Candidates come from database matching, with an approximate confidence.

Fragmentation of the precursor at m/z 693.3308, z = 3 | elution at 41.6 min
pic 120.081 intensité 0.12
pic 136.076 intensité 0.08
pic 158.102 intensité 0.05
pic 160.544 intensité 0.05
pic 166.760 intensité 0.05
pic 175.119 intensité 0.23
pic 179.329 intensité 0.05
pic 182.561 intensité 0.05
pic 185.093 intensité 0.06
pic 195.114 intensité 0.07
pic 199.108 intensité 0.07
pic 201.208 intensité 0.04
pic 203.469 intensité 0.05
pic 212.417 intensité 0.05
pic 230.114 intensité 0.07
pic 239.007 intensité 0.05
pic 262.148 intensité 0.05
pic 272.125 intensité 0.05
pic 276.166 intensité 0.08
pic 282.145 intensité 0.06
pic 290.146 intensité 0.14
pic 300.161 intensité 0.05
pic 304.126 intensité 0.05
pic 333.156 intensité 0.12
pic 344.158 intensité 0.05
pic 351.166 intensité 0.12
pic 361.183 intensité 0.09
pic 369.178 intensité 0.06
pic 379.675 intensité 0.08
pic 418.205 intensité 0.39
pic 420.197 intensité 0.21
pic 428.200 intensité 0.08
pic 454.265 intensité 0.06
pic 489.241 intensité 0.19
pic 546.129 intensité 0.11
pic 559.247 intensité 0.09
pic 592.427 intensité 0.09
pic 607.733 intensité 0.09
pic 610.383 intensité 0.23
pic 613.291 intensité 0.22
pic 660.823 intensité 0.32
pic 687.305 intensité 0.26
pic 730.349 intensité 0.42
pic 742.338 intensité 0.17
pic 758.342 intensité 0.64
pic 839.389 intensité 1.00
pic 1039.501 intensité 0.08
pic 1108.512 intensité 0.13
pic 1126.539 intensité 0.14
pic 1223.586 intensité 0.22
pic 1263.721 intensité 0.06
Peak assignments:
175.119 y1
276.166 y2
613.291 y5
742.338 y6
839.389 y7
420.197 y7(2+)
1039.501 y9
1126.539 y10
1223.586 y11
660.823 y12(2+)
559.247 b5
687.305 b6
344.158 b6(2+)
758.342 b7
379.675 b7(2+)
428.200 b8(2+)
1108.512 b11-H2O
730.349 a7
185.093 int. PS
195.114 int. PP
272.125 int. PSS
282.145 int. PPS
369.178 int. PPSS
136.076 imm Y
Best candidate: SRDEAQAPPSSLPESYSTR 99%
Modified residues: none | Formula: C86H136N26O34 | Monoisotopic mass: 2076.9712 Da | Error: -0.3 ppm | Share of listed intensity explained: 65% | Protein's organism: Salpingoeca rosetta | Stretches of unproven order: S1-A5, S11-L12, S15-S17

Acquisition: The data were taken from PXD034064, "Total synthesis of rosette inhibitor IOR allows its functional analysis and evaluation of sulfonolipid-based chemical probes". Digestion protease: trypsin.